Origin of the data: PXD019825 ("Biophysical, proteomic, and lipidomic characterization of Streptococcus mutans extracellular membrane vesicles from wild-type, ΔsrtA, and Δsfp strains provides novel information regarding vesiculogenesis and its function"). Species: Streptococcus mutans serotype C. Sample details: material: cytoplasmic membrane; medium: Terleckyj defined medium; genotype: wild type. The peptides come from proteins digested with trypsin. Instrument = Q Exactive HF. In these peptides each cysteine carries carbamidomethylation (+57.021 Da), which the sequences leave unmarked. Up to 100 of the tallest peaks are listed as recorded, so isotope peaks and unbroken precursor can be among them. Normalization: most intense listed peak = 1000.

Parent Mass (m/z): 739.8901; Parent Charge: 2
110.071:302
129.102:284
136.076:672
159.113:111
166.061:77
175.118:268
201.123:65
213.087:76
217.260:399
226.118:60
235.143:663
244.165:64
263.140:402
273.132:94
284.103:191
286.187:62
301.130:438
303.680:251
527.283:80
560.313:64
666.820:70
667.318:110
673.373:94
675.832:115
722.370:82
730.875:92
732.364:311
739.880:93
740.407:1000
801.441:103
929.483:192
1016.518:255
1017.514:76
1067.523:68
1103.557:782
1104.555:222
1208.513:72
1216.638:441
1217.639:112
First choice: YVISSQQAQWIR, confident
Formula: C67H103N19O19
Monoisotopic mass: 1477.7678 Da
Error: -1.4 ppm
Matched intensity: 50%
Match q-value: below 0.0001
Protein match: DUF3114 domain-containing protein (IGS65_004345, A0AAX1K5H8)
Location: 144-155
Order not shown by the fragments: Y1-V2, A8-I11
Fragment matches: Imm-Y 136.076, y1 175.118, int(IS) 201.123, a2 235.143, b2 263.140, y5 673.373, parent-H2O^2+ 730.875, y6 801.441, y7 929.483, y8 1016.518, y8 isotope 1017.514, y9 1103.557, y9 isotope 1104.555, y10 1216.638, y10 isotope 1217.639